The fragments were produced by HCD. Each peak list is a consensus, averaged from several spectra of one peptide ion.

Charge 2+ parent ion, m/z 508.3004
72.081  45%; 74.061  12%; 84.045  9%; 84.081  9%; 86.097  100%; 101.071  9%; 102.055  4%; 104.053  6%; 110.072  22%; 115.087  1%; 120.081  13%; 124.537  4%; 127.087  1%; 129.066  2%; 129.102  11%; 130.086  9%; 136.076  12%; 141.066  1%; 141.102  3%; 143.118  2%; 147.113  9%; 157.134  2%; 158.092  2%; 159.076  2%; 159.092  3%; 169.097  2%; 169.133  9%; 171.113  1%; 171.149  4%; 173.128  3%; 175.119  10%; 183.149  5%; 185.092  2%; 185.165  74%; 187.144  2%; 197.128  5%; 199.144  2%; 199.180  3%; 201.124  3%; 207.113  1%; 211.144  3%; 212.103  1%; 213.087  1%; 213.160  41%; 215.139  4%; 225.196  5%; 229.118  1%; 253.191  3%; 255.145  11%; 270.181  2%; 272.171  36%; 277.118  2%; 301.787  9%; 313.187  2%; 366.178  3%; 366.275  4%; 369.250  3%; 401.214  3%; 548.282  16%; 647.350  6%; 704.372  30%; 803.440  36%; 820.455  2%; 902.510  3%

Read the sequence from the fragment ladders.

Precursor m/z 508.3004 at 2+ works out to 1014.586 Da neutral mass.

y series (read from the C-terminus; start 19.018, water plus a proton):
y1 175.119: +156.101 = R
y2 272.171: +97.052 = P
y3 401.214: +129.043 = E
y4 548.282: +147.068 = F
y5 647.350: +99.068 = V
y6 704.372: +57.022 = G
y7 803.440: +99.068 = V
y8 902.510: +99.070 = V
Step from the final y ion to the whole peptide (MH+): 113.08 = L/I

Reading the b ions from the N-terminus, with a proton (1.007) as the start:
b2 213.160: +212.153 = tentatively L/I + V, order unknown
b? 369.250: +156.090 = tentatively R, or G + V, order unknown

Peptide: IVVGVFEPR | calculated mass: 1014.586 Da. The masses do not tell L from I, so that choice is not read from the ladders.

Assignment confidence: 99%
Peak assignments: immonium L/I (86.097) | a2 (185.165) | immonium V (72.081) | b2 (213.160) | y7 (803.440) | y2 (272.171) | y6 (704.372) | y4 (548.282) | immonium F (120.081) | y2-17 (255.145) | y1 (175.119) | immonium E-18 (84.045) | y5 (647.350) | int VV-28 (171.149) | immonium E (102.055) | y3 (401.214) | b4 (369.250) | y8 (902.510) | y1-17 (158.092) | int FE (277.118) | int VV (199.144)